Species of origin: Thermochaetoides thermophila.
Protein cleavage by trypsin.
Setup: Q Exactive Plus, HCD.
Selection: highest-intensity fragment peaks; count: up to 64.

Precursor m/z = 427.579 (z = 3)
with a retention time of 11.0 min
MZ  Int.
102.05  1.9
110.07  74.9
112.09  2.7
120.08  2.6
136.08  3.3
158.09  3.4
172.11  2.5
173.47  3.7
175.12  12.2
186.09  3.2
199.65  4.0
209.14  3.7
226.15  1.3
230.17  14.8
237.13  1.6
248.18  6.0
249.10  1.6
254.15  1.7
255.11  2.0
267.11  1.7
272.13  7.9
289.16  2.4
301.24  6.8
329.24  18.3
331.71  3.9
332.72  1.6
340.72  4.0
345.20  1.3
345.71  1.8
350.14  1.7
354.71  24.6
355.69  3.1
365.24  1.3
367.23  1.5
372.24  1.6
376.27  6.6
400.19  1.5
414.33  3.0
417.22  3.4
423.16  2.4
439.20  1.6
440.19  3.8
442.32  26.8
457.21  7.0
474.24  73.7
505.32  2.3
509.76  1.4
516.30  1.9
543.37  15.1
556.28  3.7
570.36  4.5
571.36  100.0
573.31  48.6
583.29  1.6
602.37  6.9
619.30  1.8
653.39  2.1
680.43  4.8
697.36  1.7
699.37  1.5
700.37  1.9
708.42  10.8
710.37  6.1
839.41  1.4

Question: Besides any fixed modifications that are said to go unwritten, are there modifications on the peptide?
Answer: Yes, the peptide bears a TMT 6/10/11-plex tag on the N-terminus.

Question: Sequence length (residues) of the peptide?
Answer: Residue count: 9.

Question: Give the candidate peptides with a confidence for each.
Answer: (tmt)-VLEHVGQNR
P(correct): 0.99

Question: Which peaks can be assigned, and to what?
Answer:
102.05: E immonium
110.07: H immonium
112.09: R-NH3 immonium
158.09: y1-NH3
175.12: y1
186.09: int. GQ
209.14: int. HV-CO
230.17: cleaved tag
237.13: int. HV
249.10: int. EH-H2O
267.11: int. EH
272.13: y2-NH3
289.16: y2
301.24: a1
329.24: b1
345.71: b4-H2O++
354.71: b4++
355.69: y6++
400.19: y3-NH3
414.33: a2
417.22: y3
442.32: b2
457.21: y4-NH3
474.24: y4
543.37: a3
556.28: y5-NH3
571.36: b3
573.31: y5
680.43: a4
708.42: b4
710.37: y6
839.41: y7

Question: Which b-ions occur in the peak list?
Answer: b1, b2, b3 and b4.

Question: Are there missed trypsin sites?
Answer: Count: 0.

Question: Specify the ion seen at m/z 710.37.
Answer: The identity of the m/z 710.37 peak is y6: the last 6 residues (HVGQNR), charge 1+.